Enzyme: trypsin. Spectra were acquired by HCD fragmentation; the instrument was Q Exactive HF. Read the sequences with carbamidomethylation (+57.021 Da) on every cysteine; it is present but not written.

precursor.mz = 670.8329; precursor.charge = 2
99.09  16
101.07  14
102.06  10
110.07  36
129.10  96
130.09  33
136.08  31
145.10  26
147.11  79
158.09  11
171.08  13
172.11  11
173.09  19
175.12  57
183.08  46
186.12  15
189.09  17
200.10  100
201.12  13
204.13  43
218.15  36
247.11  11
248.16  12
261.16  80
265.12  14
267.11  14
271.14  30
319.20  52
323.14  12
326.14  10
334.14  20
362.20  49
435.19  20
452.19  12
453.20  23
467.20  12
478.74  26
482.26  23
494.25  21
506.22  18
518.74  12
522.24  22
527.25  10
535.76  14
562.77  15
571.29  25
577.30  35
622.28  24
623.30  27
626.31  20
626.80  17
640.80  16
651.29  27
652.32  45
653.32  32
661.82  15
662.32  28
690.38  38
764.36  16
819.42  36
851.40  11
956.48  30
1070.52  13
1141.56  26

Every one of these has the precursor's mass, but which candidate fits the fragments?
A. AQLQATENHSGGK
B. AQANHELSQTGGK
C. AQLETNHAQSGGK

B (AQANHELSQTGGK). Count the b and y ions that match: 6 for A, 20 for B and 6 for C.

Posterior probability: 0.99
Identified fragments: [(101.07, "imm(Q)"), (102.06, "imm(E)"), (110.07, "imm(H)"), (129.10, "y1-H2O"), (130.09, "y1-NH3"), (147.11, "y1"), (172.11, "a2"), (183.08, "b2-NH3"), (186.12, "y2-H2O"), (200.10, "b2"), (201.12, "internal LS"), (204.13, "y2"), (261.16, "y3"), (267.11, "internal HE"), (271.14, "b3"), (326.14, "b6++"), (362.20, "y4"), (452.19, "internal ANHE"), (478.74, "y9++"), (494.25, "a5"), (522.24, "b5"), (527.25, "y10-NH3++"), (535.76, "y10++"), (562.77, "y11-NH3++"), (571.29, "y11++"), (577.30, "y6"), (626.31, "y12-H2O++"), (626.80, "y12-NH3++"), (651.29, "b6"), (661.82, "p-H2O++"), (662.32, "p-NH3++"), (690.38, "y7"), (764.36, "b7"), (819.42, "y8"), (851.40, "b8"), (956.48, "y9"), (1070.52, "y10"), (1141.56, "y11")]